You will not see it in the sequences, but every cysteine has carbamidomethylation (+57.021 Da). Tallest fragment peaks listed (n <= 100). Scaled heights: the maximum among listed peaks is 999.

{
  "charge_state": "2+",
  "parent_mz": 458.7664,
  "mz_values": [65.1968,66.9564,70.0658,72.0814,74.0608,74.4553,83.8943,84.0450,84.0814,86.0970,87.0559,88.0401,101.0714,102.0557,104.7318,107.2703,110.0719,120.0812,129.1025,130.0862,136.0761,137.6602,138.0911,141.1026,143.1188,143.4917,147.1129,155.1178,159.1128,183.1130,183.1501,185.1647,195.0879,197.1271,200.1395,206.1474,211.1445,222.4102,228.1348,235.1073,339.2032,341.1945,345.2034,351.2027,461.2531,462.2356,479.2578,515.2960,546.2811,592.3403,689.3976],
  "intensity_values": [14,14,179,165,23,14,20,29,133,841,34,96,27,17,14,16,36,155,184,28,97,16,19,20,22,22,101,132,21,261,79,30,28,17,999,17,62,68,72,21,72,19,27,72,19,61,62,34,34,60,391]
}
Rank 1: NLPLQGFK, 99%
Molecular formula: C43H69N11O11
Theoretical neutral mass: 915.5178 Da
Intensity explained: 74%
Residues the ladder does not order: N1-L2, G6-F7
Explained peaks: 147.1129 is y1, 351.2027 is y3, 479.2578 is y4, 592.3403 is y5, 689.3976 is y6, 345.2034 is y6++, 228.1348 is b2, 129.1025 is y1-H2O, 130.0862 is y1-NH3, 461.2531 is y4-H2O, 462.2356 is y4-NH3, 87.0559 is a1, 200.1395 is a2, 183.1501 is internal-LP-CO, 211.1445 is internal-LP, 339.2032 is internal-PLQ, 70.0658 is imm. P, 84.0450 is imm. Q-NH3, 84.0814 is imm. K-NH3, 86.0970 is imm. L/I, 101.0714 is imm. Q, 120.0812 is imm. F

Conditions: Origin (species): Verticillium dahliae JR2. Recorded for this sample: strain: JR2; material: mycelium; medium: potato dextrose medium; time: 5 days growth; extract: GFP-Trap pull-down eluate. The digest was prepared with trypsin. Instrument of acquisition: Q Exactive HF. Fragment peaks have been charge-reduced to 1+ wherever their charge could be determined.